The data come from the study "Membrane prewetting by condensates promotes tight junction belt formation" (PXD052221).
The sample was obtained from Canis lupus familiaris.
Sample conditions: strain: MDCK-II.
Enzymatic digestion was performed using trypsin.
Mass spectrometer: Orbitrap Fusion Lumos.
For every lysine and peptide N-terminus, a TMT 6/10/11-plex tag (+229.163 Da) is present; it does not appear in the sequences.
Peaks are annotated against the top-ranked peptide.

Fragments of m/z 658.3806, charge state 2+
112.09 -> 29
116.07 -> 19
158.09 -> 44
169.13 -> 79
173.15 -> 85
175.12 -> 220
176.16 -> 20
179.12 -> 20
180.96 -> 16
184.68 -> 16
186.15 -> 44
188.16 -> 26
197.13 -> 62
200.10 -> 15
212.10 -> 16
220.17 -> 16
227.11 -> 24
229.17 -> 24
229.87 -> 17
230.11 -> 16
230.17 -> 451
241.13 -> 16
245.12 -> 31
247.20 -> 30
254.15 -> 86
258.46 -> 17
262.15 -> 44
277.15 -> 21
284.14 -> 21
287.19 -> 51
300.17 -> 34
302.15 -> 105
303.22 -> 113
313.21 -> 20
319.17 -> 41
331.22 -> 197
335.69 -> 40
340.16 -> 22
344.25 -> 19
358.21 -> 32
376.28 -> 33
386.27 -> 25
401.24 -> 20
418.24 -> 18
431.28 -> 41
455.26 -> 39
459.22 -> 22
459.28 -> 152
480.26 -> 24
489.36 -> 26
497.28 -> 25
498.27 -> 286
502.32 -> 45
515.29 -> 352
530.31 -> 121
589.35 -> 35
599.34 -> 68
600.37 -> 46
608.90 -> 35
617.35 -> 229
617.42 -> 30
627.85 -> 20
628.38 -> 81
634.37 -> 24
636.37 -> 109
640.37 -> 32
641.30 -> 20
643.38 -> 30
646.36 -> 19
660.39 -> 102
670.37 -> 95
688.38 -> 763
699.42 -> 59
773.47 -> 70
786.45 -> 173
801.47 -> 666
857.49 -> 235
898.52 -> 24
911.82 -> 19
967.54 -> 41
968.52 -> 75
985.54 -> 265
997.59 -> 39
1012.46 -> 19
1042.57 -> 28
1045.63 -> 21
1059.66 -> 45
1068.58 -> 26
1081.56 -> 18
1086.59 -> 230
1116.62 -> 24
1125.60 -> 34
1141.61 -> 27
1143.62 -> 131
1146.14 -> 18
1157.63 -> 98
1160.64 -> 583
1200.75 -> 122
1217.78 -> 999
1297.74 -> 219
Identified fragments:
688.38 → b5
801.47 → b6
230.17 → tag ion
515.29 → y5
498.27 → y5-NH3
985.54 → y10
857.49 → y9
617.35 → b4
175.12 → y1
331.22 → b1
786.45 → y8
459.28 → b2
530.31 → b3
303.22 → a1
302.15 → y3-NH3
660.39 → a5
670.37 → b5-H2O
254.15 → int PVG
628.38 → y6
169.13 → int PV-CO
968.52 → y10-NH3
773.47 → a6
599.34 → b4-H2O
197.13 → int PV
699.42 → y7
502.32 → a3
158.09 → y1-NH3
262.15 → y2
967.54 → y10-H2O
431.28 → a2
319.17 → y3
997.59 → b8
589.35 → a4
245.12 → y2-NH3
112.09 → Imm-R-NH3
497.28 → y5-H2O
898.52 → b7
230.11 → int ASA
212.10 → int ASA-H2O
200.10 → int QA
Likeliest peptide: TQASAIPVGSR, 0.99
Modifications: only the fixed ones; Chemical formula: C53[13C]4H99N16[15N]O18; Theoretical neutral mass: 1314.7459 Da; Precursor error: +0.6 ppm; Share of listed intensity explained: 59%; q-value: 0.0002; Source protein: Tubulin-folding cofactor B (TBCB, A0A8P0N931); Position in protein: 162-172; Precursor neutral mass: 1314.747 Da; Order taken from the database: none